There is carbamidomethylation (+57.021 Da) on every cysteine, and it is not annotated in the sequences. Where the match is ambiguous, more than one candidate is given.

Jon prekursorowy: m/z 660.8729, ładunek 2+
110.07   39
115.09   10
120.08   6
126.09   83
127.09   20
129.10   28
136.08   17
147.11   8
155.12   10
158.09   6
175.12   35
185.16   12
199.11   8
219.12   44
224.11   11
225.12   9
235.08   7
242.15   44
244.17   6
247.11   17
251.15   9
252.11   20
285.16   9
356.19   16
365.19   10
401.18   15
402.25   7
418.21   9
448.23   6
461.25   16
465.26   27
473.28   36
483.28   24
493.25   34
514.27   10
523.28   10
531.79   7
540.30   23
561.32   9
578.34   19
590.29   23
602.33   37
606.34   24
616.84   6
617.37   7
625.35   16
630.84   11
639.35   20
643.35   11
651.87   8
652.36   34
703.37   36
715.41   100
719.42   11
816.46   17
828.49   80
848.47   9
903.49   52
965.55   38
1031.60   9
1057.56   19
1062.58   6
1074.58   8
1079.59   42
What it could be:
* AK[Acetyl]NHLLEANLR (99%)
Mods: acetylation on K2 | Monoisotopic mass: 1319.7310 Da | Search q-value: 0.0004 | Protein's organism: Streptomyces coelicolor | Order not shown by the fragments: N9-L10
Interpreted peaks:
- 110.07: imm. H
- 126.09: imm. K(ac)-NH3
- 158.09: y1-NH3
- 175.12: y1
- 224.11: int NH-CO
- 225.12: b2-NH3
- 242.15: b2
- 251.15: int HL
- 252.11: int NH
- 356.19: b3
- 365.19: int NHL
- 402.25: y3
- 465.26: a4
- 473.28: y4
- 483.28: y8(2+)
- 493.25: b4
- 531.79: y9-NH3(2+)
- 540.30: y9(2+)
- 578.34: a5
- 602.33: y5
- 606.34: b5
- 616.84: y10-NH3(2+)
- 625.35: y10(2+)
- 651.87: precursor-H2O(2+)
- 652.36: precursor-NH3(2+)
- 715.41: y6
- 719.42: b6
- 828.49: y7
- 965.55: y8
- 1062.58: y9-NH3
- 1079.59: y9

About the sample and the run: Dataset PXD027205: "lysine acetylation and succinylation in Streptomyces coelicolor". The specimen is from Streptomyces coelicolor. The study maps lysine acetylation and succinylation in Streptomyces coelicolor and tests how deleting the sirtuin-type deacylases CobB1 and CobB2 changes them. Wild type was profiled for the acetylome, and wild type, ∆SccobB1 and ∆SccobB2 were quantified in three biological replicates after antibody enrichment of acetylated or succinylated peptides. The protein sample was treated with trypsin for digestion. Instrument: Q Exactive HF-X (fragmentation by HCD).